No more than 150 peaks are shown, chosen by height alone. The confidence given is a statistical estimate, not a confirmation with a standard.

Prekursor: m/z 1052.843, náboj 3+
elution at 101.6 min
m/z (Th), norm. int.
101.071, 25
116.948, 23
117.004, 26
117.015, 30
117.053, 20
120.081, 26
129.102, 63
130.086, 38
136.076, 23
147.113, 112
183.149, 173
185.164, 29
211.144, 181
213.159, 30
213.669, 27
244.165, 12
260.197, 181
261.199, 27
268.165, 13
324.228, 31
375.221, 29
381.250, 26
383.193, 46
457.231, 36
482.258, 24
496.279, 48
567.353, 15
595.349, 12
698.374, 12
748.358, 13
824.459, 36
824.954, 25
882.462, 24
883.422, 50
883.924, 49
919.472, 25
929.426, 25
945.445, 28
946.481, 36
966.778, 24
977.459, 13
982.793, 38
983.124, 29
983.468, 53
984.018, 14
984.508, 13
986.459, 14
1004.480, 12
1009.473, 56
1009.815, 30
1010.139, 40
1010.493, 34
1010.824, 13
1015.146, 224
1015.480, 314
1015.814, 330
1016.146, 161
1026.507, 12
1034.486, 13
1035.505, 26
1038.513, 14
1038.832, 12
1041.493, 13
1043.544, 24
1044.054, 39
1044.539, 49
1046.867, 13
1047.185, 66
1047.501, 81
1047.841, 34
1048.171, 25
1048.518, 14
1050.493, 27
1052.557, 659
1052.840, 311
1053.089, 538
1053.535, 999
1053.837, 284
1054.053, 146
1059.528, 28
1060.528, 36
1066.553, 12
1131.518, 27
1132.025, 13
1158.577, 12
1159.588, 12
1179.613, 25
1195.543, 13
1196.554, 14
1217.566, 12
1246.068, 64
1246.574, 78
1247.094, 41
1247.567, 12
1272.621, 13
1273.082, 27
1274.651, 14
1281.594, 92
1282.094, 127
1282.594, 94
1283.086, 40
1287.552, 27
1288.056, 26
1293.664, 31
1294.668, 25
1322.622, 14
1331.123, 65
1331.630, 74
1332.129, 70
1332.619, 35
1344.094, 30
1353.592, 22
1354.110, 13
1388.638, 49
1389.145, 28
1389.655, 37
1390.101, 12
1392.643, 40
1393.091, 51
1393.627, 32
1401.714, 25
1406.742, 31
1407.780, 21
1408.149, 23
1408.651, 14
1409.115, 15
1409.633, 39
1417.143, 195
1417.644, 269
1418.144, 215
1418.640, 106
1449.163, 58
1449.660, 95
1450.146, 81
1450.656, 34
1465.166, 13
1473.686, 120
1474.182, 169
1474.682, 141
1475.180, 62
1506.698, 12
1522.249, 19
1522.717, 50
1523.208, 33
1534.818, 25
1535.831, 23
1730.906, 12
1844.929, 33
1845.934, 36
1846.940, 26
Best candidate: LPIGDVATQYFADRDMFCAGRVPEEDLK, probable
Mods: none
Chemical formula: C139H214N36O44S2
Share of listed intensity explained: 51%
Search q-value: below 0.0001
Organism: Mus musculus
Measured neutral mass: 3155.507 Da
Peaks accounted for: 101.07: imm. Q; 120.08: imm. F; 129.10: y1-H2O; 130.09: y1-NH3; 136.08: imm. Y; 147.11: y1; 183.15: a2; 211.14: b2; 260.20: y2; 261.20: y2 13C; 268.17: int. PIG; 324.23: b3; 375.22: y3; 381.25: b4; 383.19: int. PIGD; 482.26: int. PIGDV; 496.28: b5; 567.35: a6; 595.35: b6; 883.42: y15^2; 883.92: y15^2 13C; 982.79: y26^3; 983.12: y26^3 13C; 1015.15: y27^3; 1015.48: y27^3 13C; 1015.81: y27^3 13C2; 1016.15: y27^3 13C3; 1052.84: precursor^3; 1131.52: y19^2; 1132.03: y19^2 13C; 1195.54: y20^2; 1246.07: y21^2; 1246.57: y21^2 13C; 1273.08: y22-NH3^2; 1281.59: y22^2; 1282.09: y22^2 13C; 1282.59: y22^2 13C2; 1283.09: y22^2 13C3; 1322.62: y23-NH3^2; 1331.12: y23^2; 1331.63: y23^2 13C; 1332.13: y23^2 13C2; 1332.62: y23^2 13C3; 1388.64: y24^2; 1389.15: y24^2 13C; 1389.66: y24^2 13C2; 1408.15: y25-H2O^2; 1408.65: y25-H2O^2 13C; 1417.14: y25^2; 1417.64: y25^2 13C; 1418.14: y25^2 13C2; 1418.64: y25^2 13C3; 1449.16: b26^2; 1449.66: b26^2 13C; 1465.17: y26-NH3^2; 1473.69: y26^2; 1474.18: y26^2 13C; 1474.68: y26^2 13C2; 1475.18: y26^2 13C3

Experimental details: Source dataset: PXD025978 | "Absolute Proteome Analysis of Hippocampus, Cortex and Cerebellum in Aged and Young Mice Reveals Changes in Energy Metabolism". Organism of origin: Mus musculus. Sample details: strain: C57BL/10J; extract: SDS lysate, MED FASP LysC and trypsin digest. Proteins were proteolysed with trypsin. Measured on Q Exactive HF (HCD).